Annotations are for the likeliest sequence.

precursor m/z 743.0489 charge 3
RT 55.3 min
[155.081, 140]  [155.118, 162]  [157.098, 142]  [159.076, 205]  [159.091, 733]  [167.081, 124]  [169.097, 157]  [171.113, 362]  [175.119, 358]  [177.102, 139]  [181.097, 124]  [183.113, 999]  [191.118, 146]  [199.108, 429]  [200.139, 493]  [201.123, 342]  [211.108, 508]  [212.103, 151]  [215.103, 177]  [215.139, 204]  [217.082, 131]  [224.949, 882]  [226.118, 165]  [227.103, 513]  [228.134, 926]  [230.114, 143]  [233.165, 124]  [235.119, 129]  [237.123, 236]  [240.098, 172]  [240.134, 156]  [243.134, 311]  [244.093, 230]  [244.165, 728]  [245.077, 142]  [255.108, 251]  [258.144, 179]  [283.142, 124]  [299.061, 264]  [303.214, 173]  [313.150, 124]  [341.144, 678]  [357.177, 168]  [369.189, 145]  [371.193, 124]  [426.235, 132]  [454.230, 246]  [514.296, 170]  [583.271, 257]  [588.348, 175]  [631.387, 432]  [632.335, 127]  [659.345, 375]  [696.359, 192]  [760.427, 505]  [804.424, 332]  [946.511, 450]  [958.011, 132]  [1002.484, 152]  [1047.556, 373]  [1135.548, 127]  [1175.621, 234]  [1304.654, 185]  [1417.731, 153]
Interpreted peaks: 303.214: y2 | 631.387: y5 | 760.427: y6 | 946.511: y7 | 1047.556: y8 | 1175.621: y9 | 1304.654: y10 | 1417.731: y11 | 228.134: b2 | 454.230: b4 | 211.108: b2-NH3 | 200.139: a2 | 426.235: a4 | 341.144: NPE internal | 357.177: ENL internal | 371.193: LEQ internal | 583.271: PENLE internal | 696.359: PENLEL internal | 159.091: immonium W
Potential peptides:
1. LNPENLELEQTWETNIRK (99%)
PTMs: none
Formula: C97H155N27O33
Calculated mass: 2226.1281 Da
Bond coverage: 10 of 17
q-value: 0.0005
Organism: Homo sapiens
Residues whose order the peaks leave open: L1-N2, P3-E4, N5-E7, T14-I16, R17-K18

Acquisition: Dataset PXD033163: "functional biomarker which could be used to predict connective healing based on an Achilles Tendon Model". The specimen is from Homo sapiens. Experimental condition: material: Achilles tendon biopsy; clinical group: acute Achilles tendon rupture; method: C18 nanoLC, Q Exactive HF, data-dependent HCD. Proteins were proteolysed with trypsin. Fragmentation mode: HCD.